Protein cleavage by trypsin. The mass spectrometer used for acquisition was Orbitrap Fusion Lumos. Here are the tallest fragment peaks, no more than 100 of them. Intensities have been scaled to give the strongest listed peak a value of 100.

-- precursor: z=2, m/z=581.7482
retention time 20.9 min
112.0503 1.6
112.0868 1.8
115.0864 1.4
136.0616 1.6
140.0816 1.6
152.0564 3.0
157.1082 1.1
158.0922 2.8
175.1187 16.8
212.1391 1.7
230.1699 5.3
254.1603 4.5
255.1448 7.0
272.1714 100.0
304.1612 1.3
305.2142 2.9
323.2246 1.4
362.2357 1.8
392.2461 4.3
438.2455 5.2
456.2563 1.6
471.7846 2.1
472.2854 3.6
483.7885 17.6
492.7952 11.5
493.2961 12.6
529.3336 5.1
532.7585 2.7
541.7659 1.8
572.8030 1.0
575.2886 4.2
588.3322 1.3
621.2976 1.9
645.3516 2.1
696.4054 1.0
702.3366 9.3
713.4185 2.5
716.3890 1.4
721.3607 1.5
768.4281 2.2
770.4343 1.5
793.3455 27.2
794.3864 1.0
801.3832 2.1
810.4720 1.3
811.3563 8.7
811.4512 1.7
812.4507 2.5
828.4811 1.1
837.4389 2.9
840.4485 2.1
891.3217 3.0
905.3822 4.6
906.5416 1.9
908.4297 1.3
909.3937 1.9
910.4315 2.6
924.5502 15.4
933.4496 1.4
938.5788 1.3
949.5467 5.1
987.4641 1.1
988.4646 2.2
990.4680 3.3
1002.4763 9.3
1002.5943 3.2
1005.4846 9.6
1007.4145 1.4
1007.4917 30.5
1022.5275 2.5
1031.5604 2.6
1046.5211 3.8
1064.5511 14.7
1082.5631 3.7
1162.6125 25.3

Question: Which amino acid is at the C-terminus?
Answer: R = arginine.

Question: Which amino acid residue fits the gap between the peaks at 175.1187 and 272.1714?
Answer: Gap: 97.0527 | Match: proline (P) | Residue mass: 97.0528

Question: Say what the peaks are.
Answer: [(175.1187, "y1 +R"), (272.1714, "y2 +P"), (392.2461, "b1 +(tmtpro)-S"), (891.3217, "b5"), (157.1082, "y1-H2O"), (158.0922, "y1-NH3"), (254.1603, "y2-H2O"), (255.1448, "y2-NH3"), (621.2976, "b3-H3PO4"), (793.3455, "b5-H3PO4"), (532.7585, "prec-H3PO4 2+"), (112.0868, "Imm-R-NH3"), (305.2142, "intact tag")]

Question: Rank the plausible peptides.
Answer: (tmtpro)-SC(cam)S(ph)GDPR 95%

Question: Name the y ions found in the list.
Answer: y1 and y2.

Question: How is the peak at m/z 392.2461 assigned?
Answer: The annotation at m/z 392.2461 is b1, which stands for the first residue (S), charge 1+.